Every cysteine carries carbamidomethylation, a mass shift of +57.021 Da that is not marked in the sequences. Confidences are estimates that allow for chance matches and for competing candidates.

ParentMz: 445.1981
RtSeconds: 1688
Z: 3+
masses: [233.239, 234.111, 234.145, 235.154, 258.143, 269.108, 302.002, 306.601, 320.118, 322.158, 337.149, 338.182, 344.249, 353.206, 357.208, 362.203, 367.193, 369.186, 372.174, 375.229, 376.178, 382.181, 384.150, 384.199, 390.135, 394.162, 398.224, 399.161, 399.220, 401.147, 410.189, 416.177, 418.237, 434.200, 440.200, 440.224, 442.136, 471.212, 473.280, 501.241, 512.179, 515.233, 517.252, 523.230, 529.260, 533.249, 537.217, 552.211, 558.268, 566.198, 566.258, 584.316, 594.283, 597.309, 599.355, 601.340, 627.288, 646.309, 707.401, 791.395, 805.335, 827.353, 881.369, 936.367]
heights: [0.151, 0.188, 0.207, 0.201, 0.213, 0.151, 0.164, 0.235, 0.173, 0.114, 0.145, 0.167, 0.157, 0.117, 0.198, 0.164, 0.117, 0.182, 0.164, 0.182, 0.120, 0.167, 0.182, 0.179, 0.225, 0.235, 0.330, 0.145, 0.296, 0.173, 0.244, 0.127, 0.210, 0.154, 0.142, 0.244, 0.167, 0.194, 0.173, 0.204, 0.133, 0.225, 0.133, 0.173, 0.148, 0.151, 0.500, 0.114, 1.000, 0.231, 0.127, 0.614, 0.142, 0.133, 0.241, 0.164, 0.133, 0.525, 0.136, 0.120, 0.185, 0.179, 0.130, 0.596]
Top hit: FLHMCSGYYR
Conf.: confident, 99%
Calculated monoisotopic mass: 1332.5743 Da
Mass error: -1.4 ppm
Share of listed intensity explained: 26%
Bond coverage: 6 of 9
Protein match: Cyclohexanone monooxygenase (CCNA_02652, A0A0H3CB53)
Position in protein: 134-143
Species: Caulobacter vibrioides
Peak identities:
338.182  y2
394.162  y6-18^2
398.224  b3
501.241  y3
529.260  b4
537.217  y8^2
558.268  y4
627.288  y5-18
805.335  y6
936.367  y7

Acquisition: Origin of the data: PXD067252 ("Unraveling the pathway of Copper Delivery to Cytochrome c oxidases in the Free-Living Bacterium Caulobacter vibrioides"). Sample from Caulobacter vibrioides NA1000. Digestion: trypsin. The instrument in this experiment was timsTOF Pro.